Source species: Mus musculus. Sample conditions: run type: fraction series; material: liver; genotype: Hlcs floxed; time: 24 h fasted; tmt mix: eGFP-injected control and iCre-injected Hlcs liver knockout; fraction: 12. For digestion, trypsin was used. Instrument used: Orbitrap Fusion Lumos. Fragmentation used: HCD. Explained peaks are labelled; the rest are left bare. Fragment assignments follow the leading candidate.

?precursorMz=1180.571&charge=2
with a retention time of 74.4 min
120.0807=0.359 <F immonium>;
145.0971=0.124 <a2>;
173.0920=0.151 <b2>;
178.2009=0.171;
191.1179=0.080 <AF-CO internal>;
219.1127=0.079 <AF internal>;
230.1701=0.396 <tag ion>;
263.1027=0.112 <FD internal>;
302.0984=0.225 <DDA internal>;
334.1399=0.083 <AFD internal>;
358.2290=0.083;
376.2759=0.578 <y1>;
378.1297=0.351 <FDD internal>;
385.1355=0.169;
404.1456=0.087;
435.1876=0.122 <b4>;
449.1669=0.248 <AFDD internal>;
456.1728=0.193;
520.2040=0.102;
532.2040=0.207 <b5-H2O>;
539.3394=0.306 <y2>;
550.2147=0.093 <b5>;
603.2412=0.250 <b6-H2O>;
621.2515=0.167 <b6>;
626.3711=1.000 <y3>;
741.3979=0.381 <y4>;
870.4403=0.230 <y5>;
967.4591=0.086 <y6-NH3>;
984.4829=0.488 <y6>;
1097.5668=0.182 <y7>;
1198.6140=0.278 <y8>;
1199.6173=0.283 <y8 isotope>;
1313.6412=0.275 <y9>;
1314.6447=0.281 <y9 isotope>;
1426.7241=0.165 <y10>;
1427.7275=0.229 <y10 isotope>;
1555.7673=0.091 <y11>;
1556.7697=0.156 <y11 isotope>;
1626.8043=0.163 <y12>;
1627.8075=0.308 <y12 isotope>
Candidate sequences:
1) TAFDDAIAELDTLNEDSYK[TMT6plex], probability 0.99
Chemical formula: C100[13C]4H159N22[15N]O39 | Calculated monoisotopic mass: 2359.1270 Da | Explained intensity: 91% | Backbone bonds with an ion: 16 of 18 | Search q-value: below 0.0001 | Protein match: 14-3-3 protein gamma (Ywhag, P61982) | Protein positions: 199-217 | Precursor neutral mass: 2359.127 Da | Stretches of unproven order: T1-A2, F3-D4